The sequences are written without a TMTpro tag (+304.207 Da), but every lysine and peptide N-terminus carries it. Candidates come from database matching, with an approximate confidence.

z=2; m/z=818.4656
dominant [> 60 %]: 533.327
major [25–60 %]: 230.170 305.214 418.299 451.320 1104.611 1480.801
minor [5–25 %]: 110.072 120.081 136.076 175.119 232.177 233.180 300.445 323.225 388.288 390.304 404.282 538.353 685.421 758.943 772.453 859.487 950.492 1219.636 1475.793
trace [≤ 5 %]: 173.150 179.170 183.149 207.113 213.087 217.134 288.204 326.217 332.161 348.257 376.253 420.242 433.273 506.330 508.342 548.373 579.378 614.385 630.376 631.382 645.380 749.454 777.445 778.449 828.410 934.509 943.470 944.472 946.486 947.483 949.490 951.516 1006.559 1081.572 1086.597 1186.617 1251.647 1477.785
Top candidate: LDPFSSFSK, probability 99%
Modifications: only the fixed ones | Elemental formula: C64[13C]14H120N12[15N]4O21 | Theoretical neutral mass: 1634.9165 Da | Backbone bonds with an ion: 8 of 8 | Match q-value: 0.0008 | Observed mass: 1634.917 Da | Stretches of unproven order: none
Fragment assignments: 120.081 -> immonium F; 213.087 -> internal-DP; 305.214 -> tag ion; 332.161 -> internal-PFS; 390.304 -> a1; 418.299 -> b1; 451.320 -> y1; 533.327 -> b2; 538.353 -> y2; 630.376 -> b3; 685.421 -> y3; 749.454 -> a4; 772.453 -> y4; 777.445 -> b4; 859.487 -> y5; 951.516 -> b6; 1006.559 -> y6

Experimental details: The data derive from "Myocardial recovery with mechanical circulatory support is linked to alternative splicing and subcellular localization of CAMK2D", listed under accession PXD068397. The sample was prepared from Homo sapiens. Heart tissue reduced/alkylated (TCEP, chloroacetamide), SP3 Lys-C/trypsin digestion, TiO2 then Fe-NTA phosphopeptide enrichment, TMTpro labelling, high-pH reversed-phase fractionation into 12 fractions, nanoLC C18 on Q Exactive HF-X, DDA top15 HCD. The protein sample was treated with trypsin for digestion. The experiment used Q Exactive HF-X as its mass spectrometer. Fragments with a clear isotope pattern were recalculated as singly charged ions.